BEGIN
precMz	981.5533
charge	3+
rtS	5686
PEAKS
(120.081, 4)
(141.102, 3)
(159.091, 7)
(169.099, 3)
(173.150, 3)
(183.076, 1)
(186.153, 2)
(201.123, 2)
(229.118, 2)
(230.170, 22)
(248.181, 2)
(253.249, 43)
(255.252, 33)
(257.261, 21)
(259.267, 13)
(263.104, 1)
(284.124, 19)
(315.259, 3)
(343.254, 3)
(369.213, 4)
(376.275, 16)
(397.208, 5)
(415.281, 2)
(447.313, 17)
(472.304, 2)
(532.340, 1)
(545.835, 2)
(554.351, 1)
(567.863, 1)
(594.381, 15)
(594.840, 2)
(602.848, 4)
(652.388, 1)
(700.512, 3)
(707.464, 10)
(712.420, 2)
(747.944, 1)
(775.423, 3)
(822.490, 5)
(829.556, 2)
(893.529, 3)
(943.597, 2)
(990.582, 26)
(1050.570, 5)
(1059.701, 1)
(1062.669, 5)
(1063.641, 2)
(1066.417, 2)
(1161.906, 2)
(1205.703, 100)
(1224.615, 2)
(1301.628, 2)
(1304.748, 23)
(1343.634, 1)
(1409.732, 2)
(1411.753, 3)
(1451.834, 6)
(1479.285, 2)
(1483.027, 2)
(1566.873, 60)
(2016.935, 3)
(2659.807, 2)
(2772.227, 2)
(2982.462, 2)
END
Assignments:
120.081,imm(F)
141.102,int. PA-CO
159.091,imm(W)
169.099,int. PA
201.123,int. SI
229.118,int. DL
230.170,whole tag
263.104,int. FD
284.124,int. PAD
315.259,a1
343.254,b1
369.213,int. SIPA
376.275,y1
397.208,int. IPAD
415.281,b3^2+
447.313,y2
472.304,b4^2+
545.835,b5^2+
594.381,y3
594.840,b6-NH3^2+
700.512,b2
707.464,y4
775.423,b9-NH3^2+
822.490,y5
829.556,b3
893.529,y6
943.597,b4
990.582,y7
1205.703,b6
1451.834,b8
Best match: (tmt)-IK(tmt)ENFDVFDWSIPADLFAK(tmt), 99%
Mods: a TMT 6/10/11-plex tag on the N-terminus, a TMT 6/10/11-plex tag on K2 and a TMT 6/10/11-plex tag on K19 | Theoretical neutral mass: 2941.6198 Da | Intensity explained: 54% | Bond coverage: 14 of 18 | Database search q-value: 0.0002 | Observed mass: 2941.638 Da | Order taken from the database: V7-F8, D9-I12

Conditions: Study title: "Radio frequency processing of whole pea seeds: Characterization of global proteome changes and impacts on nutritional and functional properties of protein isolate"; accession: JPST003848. The sample under study is from Lathyrus oleraceus subsp. oleraceus. Experimental condition: material: seed protein isolate. The protein sample was treated with trypsin for digestion. Mass spectrometer: Q Exactive.